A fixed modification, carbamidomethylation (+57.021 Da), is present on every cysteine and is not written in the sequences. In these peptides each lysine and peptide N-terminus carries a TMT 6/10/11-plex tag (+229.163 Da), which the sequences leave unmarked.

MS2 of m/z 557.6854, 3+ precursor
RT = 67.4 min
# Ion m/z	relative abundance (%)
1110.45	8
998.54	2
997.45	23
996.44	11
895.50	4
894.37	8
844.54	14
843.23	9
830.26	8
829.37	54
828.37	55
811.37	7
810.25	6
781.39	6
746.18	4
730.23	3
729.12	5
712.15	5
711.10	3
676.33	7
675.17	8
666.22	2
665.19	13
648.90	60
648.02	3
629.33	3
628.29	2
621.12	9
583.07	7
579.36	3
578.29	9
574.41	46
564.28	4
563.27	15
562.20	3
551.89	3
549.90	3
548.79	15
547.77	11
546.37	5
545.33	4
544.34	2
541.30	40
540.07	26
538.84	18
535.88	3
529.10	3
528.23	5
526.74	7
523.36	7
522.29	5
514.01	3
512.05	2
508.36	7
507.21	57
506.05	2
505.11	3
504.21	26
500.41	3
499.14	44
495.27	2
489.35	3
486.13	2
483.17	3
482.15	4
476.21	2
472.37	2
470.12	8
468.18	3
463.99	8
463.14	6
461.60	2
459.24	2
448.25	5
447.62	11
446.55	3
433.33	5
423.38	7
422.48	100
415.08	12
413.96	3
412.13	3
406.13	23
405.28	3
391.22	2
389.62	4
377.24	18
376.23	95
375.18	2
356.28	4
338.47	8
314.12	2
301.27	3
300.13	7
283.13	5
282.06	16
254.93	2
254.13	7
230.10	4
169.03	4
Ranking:
- WVITVPAIWK (0.95)
Modified residues: only the fixed ones
Error: +1.1 ppm
Cleavages seen: 4 of 9
Observed mass: 1670.034 Da
Residues the ladder does not order: W1-V5, P6-A7
Annotated peaks: y3(2+) (338.47) | y1 (376.23) | y1 13C (377.24) | b5-H2O(2+) or b5-NH3(2+) (406.13) | b5(2+) (415.08) | y5(2+) (422.48) | b7(2+) (499.14) | y2 (562.20) | b5 (828.37) | y5 (843.23) | b7 (996.44)

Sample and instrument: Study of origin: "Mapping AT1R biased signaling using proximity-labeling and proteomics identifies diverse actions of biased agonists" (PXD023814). Species sampled: Homo sapiens. Conditions of this sample: material: cells (streptavidin-enriched proximity-labeled proteins); genotype: doxycycline-inducible AT1R-APEX overexpression; extract: biotin-streptavidin enrichment; method: TMT multiplexed labeling, Orbitrap. The protease here was trypsin. Precursor fragmentation: CID. The fragment scans are low resolution (about ±0.5 m/z).